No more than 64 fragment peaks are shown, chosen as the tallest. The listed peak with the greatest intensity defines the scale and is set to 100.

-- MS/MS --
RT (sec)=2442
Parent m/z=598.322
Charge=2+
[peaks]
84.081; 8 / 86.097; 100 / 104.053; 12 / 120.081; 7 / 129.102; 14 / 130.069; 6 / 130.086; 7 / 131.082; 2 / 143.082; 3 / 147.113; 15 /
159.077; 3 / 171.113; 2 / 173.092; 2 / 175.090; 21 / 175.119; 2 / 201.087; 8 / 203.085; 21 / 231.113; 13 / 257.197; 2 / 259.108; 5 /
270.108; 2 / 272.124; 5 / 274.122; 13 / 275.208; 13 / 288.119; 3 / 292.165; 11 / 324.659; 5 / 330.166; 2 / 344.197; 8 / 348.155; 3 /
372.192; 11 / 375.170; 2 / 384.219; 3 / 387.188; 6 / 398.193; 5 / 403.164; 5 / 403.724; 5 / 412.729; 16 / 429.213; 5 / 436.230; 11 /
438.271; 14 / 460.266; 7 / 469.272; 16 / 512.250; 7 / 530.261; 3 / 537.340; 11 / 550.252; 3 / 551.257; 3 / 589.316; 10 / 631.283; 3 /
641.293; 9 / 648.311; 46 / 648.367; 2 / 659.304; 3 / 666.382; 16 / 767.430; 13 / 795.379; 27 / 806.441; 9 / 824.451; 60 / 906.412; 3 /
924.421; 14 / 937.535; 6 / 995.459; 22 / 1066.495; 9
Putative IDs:
1. (-17.03)-QFIGTEVYKK	99%
Formula: C57H86N12O16
Monoisotopic mass: 1194.6285 Da
Explained intensity: 64%
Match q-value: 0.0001
Protein: D-3-phosphoglycerate dehydrogenase (serA, P73821)
Residues: 159-168
Species: Synechocystis sp.
Measured neutral mass: 1194.629 Da
Residues the ladder does not order: Q1-F2
Marked peaks:
imm. K-NH3	84.081
imm. L/I	86.097
imm. F	120.081
y_1-H2O	129.102
y_1-NH3	130.086
internal GT-CO	131.082
y_1	147.113
internal GT	159.077
internal IG	171.113
a_2	231.113
y_2-H2O	257.197
b_2	259.108
internal GTE-H2O	270.108
y_2	275.208
internal GTE	288.119
internal YK	292.165
internal TEV	330.166
a_3	344.197
b_3	372.192
y_6++	384.219
internal GTEV	387.188
y_7-H2O++	403.724
y_7++	412.729
b_4	429.213
y_3	438.271
y_8-H2O++	460.266
y_8++	469.272
b_5-H2O	512.250
b_5	530.261
y_4	537.340
p-H2O++	589.316
b_6-H2O	641.293
y_5-H2O	648.367
b_6	659.304
y_5	666.382
y_6	767.430
y_7-H2O	806.441
y_7	824.451
y_8	937.535
Apparently also in the isolation window: MAAEFPDNFR (2+, m/z 599.27): y_1 175.119, b_2 203.085, b_3 274.122, b_4 403.164, y_3 436.230, y_4 551.257, y_5 648.311, y_6 795.379, y_7 924.421, y_8 995.459, y_9 1066.495

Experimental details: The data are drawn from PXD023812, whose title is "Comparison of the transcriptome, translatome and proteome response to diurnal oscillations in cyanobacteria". The sample material stems from Synechocystis sp. PCC 6803 substr. GT-I. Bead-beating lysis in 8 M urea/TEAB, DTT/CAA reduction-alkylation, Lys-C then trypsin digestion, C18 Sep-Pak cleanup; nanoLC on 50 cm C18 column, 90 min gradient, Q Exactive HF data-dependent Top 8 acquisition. The sample: strain: PCC 6803 substrain GT-I; material: cells; medium: BG-11; setting: turbidostat photobioreactor, artificial day-night light regime, 7% CO2. The protease here was trypsin. Mass spectrometer: Q Exactive HF. Fragmentation method: HCD.